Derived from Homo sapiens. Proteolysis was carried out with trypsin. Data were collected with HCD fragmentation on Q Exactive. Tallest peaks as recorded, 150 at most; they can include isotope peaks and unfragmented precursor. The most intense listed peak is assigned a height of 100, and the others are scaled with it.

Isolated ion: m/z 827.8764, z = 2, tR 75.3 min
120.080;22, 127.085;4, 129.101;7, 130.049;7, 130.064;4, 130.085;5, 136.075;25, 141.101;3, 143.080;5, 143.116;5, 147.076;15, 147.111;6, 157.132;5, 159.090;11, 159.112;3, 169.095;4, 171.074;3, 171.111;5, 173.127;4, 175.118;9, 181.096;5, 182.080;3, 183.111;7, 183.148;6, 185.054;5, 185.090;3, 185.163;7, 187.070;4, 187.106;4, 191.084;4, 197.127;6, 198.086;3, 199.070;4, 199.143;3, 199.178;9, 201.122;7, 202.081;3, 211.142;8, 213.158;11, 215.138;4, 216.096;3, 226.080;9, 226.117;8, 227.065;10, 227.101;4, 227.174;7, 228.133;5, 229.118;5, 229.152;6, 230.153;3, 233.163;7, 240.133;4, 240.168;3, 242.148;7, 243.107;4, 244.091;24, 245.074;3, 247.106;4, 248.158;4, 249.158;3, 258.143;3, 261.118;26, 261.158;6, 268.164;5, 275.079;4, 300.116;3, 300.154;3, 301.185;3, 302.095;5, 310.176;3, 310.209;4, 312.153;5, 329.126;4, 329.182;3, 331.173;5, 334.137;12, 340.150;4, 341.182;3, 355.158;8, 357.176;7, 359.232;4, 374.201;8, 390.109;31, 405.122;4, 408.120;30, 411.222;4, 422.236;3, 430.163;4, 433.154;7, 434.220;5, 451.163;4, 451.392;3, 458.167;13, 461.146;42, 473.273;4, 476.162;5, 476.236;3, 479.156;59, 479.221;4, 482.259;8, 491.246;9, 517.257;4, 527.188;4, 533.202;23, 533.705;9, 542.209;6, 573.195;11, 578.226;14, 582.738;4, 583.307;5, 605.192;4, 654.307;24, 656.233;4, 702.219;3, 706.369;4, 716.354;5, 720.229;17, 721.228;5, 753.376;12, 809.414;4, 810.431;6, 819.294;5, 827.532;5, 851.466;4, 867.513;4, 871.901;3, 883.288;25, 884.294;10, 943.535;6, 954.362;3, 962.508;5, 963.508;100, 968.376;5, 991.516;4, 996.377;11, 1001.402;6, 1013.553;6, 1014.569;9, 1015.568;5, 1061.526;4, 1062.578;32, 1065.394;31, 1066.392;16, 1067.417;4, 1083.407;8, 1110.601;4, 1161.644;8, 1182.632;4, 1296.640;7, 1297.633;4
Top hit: M[Oxidation]PC[Carbamidomethyl]AEDYLSVVLNQ
Confidence: high
Modifications: oxidation on M1 and carbamidomethylation on C3 | Molecular formula: C70H111N17O25S2 | Calculated monoisotopic mass: 1653.7378 Da | Backbone bonds with an ion: 10 of 13 | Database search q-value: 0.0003 | Protein match: Albumin (ALB, P02768) | Taxon: Homo sapiens | Specificity: one end was not made by the enzyme | Stretches of unproven order: M1-C3, E5-D6
Peak assignments: y1 (147.076), y2 (261.118), y3 (374.201), y4 (473.273), b3 (405.122), b4 (476.162), b6 (720.229), b7 (883.288), b8 (996.377), b9 (1083.407), y1-NH3 (130.049), y2-H2O (243.107), y2-NH3 (244.091), y3-NH3 (357.176), b2-CH4SO (181.096), b6-CH4SO (656.233), b6-H2O (702.219), b7-CH4SO (819.294), b9-H2O (1065.394), a8 (968.376), internal PC[Carbamidomethyl]A (329.126), internal PC[Carbamidomethyl]AE (458.167), internal PC[Carbamidomethyl]AED (573.195), imm Y (136.075), b6 M+1 (721.228), b7 M+1 (884.294), b9-H2O M+1 (1066.392)